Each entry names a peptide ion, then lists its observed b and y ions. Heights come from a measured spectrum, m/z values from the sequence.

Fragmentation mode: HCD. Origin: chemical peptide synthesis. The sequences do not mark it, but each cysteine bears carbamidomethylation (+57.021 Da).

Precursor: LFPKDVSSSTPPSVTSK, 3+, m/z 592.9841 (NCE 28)
(147.113 | 2.0) y1
(234.145 | 2.0) y2
(261.160 | 27.0) b2
(309.676 | 3.0) y6 2+
(335.193 | 3.0) y3
(358.203 | 79.0) y7 2+
(408.727 | 3.0) y8 2+
(521.293 | 3.0) y5
(618.346 | 32.0) y6
(700.403 | 3.0) b6
(710.370 | 2.0) y14 2+
(715.398 | 100.0) y7
(758.896 | 36.0) y15 2+
(787.435 | 4.0) b7
(816.446 | 9.0) y8
(874.467 | 4.0) b8
(903.478 | 5.0) y9
(961.499 | 4.0) b9
(990.510 | 2.0) y10
(1062.547 | 7.0) b10
(1077.542 | 2.0) y11
(1291.638 | 2.0) y13

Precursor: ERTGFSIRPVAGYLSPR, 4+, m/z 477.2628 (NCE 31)
(175.119 | 12.0) y1
(180.106 | 2.0) y3 2+
(236.648 | 4.0) y4 2+
(272.172 | 18.0) y2
(318.179 | 1.0) y5 2+
(359.204 | 54.0) y3
(444.220 | 2.0) b4
(472.288 | 42.0) y4
(474.257 | 6.0) b8 2+
(522.783 | 1.0) b9 2+
(545.626 | 1.0) b15 3+
(558.320 | 9.0) y10 2+
(572.317 | 17.0) b10 2+
(591.289 | 1.0) b5
(607.836 | 14.0) b11 2+
(614.862 | 3.0) y11 2+
(635.351 | 4.0) y5
(636.346 | 100.0) b12 2+
(658.378 | 5.0) y12 2+
(692.373 | 7.0) y6
(717.878 | 57.0) b13 2+
(760.423 | 4.0) y14 2+
(774.420 | 4.0) b14 2+

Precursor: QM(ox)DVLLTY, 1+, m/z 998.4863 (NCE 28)
(182.081 | 3.4) y1
(276.101 | 23.7) b2
(391.128 | 37.3) b3
(490.197 | 100.0) b4
(603.281 | 76.3) b5
(716.365 | 39.0) b6

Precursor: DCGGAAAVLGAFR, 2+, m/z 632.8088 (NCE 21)
(175.119 | 9.0) y1
(276.065 | 87.0) b2
(322.187 | 20.0) y2
(333.086 | 16.0) b3
(390.108 | 25.0) b4
(393.224 | 14.0) y3
(450.246 | 89.0) y4
(461.145 | 75.0) b5
(495.280 | 3.0) y11 2+
(532.182 | 62.0) b6
(563.330 | 84.0) y5
(575.295 | 10.0) y12 2+
(603.219 | 50.0) b7
(662.398 | 71.0) y6
(702.288 | 45.0) b8
(733.436 | 97.0) y7
(804.473 | 100.0) y8
(815.372 | 30.0) b9
(872.393 | 5.0) b10
(875.510 | 23.0) y9
(932.531 | 25.0) y10
(943.430 | 7.0) b11
(989.553 | 90.0) y11
(1090.499 | 2.0) b12

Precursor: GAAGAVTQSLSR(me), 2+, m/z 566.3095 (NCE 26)
(129.066 | 8.0) b2
(189.135 | 4.0) y1
(200.103 | 12.0) b3
(257.124 | 12.0) b4
(276.167 | 8.0) y2
(328.162 | 37.0) b5
(353.198 | 3.0) y6 2+
(389.251 | 5.0) y3
(402.732 | 4.0) y7 2+
(427.230 | 22.0) b6
(438.251 | 2.0) y8 2+
(466.762 | 5.0) y9 2+
(476.283 | 18.0) y4
(502.280 | 14.0) y10 2+
(528.278 | 5.0) b7
(604.341 | 23.0) y5
(656.336 | 2.0) b8
(705.389 | 100.0) y6
(743.368 | 2.0) b9
(804.457 | 62.0) y7
(875.495 | 16.0) y8
(932.516 | 24.0) y9
(1003.553 | 5.0) y10

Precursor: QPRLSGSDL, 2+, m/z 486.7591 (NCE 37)
(132.102 | 93.2) y1
(226.119 | 1.4) b2
(247.129 | 45.2) y2
(320.182 | 2.7) b6 2+
(363.698 | 11.0) b7 2+
(382.220 | 4.1) b3
(421.212 | 100.0) b8 2+
(495.304 | 4.1) b4
(582.336 | 4.1) b5
(639.357 | 8.2) b6
(726.389 | 19.2) b7
(747.400 | 9.6) y7
(841.416 | 71.2) b8
(844.452 | 16.4) y8

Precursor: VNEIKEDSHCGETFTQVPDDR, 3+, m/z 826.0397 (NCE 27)
(175.119 | 20.0) y1
(214.119 | 20.0) b2
(290.146 | 60.0) y2
(343.161 | 50.0) b3
(456.245 | 10.0) b4
(502.226 | 100.0) y4
(601.294 | 30.0) y5
(606.769 | 30.0) b10 2+
(699.801 | 40.0) b12 2+
(729.353 | 30.0) y6
(750.325 | 30.0) b13 2+
(823.859 | 20.0) b14 2+
(824.855 | 40.0) y14 2+
(828.410 | 20.0) b7
(830.400 | 50.0) y7
(874.383 | 20.0) b15 2+
(938.413 | 30.0) b16 2+
(946.889 | 20.0) y16 2+
(977.469 | 30.0) y8
(987.947 | 60.0) b17 2+
(1010.937 | 50.0) y17 2+
(1067.479 | 30.0) y18 2+
(1078.516 | 30.0) y9
(1132.000 | 20.0) y19 2+
(1264.580 | 20.0) y11
(1424.611 | 20.0) y12

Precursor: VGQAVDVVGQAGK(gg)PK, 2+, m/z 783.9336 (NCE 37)
(147.113 | 15.0) y1
(157.097 | 16.0) b2
(244.166 | 59.0) y2
(285.156 | 100.0) b3
(356.193 | 71.0) b4
(455.261 | 10.0) b5
(486.303 | 18.0) y3
(543.325 | 31.0) y4
(570.288 | 27.0) b6
(614.362 | 34.0) y5
(669.357 | 13.0) b7
(742.421 | 13.0) y6
(799.442 | 87.0) y7
(898.510 | 60.0) y8
(997.579 | 27.0) y9
(1112.606 | 61.0) y10
(1211.674 | 23.0) y11
(1282.711 | 18.0) y12

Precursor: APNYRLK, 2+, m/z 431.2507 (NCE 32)
(147.113 | 3.0) y1
(169.097 | 8.0) b2
(260.197 | 3.0) y2
(347.206 | 6.0) y5 2+
(395.732 | 100.0) y6 2+
(416.298 | 5.0) y3
(579.361 | 30.0) y4
(602.305 | 4.0) b5
(693.404 | 96.0) y5
(790.457 | 22.0) y6

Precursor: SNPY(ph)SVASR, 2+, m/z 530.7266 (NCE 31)
(175.119 | 1.0) y1
(202.082 | 6.0) b2
(262.151 | 2.0) y2
(333.188 | 3.0) y3
(430.189 | 100.0) y7 2+
(432.257 | 1.0) y4
(519.289 | 4.0) y5
(762.318 | 4.0) y6
(859.371 | 21.0) y7